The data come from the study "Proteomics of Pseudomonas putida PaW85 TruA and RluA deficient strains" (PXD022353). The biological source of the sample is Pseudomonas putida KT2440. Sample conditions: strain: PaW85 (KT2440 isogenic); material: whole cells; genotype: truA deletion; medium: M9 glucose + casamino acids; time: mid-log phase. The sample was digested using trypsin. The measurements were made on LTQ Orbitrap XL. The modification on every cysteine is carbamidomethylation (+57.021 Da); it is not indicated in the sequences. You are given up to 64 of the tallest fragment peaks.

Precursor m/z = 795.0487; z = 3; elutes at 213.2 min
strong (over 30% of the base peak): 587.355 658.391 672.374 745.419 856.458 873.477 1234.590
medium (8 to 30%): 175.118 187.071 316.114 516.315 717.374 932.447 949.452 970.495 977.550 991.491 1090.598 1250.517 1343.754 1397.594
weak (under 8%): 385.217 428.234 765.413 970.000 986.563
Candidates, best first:
* ADEESFADKAGEFLQSAAGQAIK	highly likely, 90%
Modifications: none
Chemical formula: C103H159N27O38
Theoretical neutral mass: 2382.1339 Da
Cleavages seen: 10 of 22
From protein: AAA+ ATPase domain-containing protein (PP_1372, Q88N44)
Protein's organism: Pseudomonas putida
Residues whose order the peaks leave open: A1-D2, S5-E12, G19-K23
Peak identities: 516.315 y5; 587.355 y6; 658.391 y7; 745.419 y8; 873.477 y9; 986.563 y10; 970.000 y19²⁺; 187.071 b2; 316.114 b3; 1250.517 b12; 1397.594 b13; 856.458 y9-NH3; 428.234 y9-H2O²⁺; 970.495 y19²⁺ iso1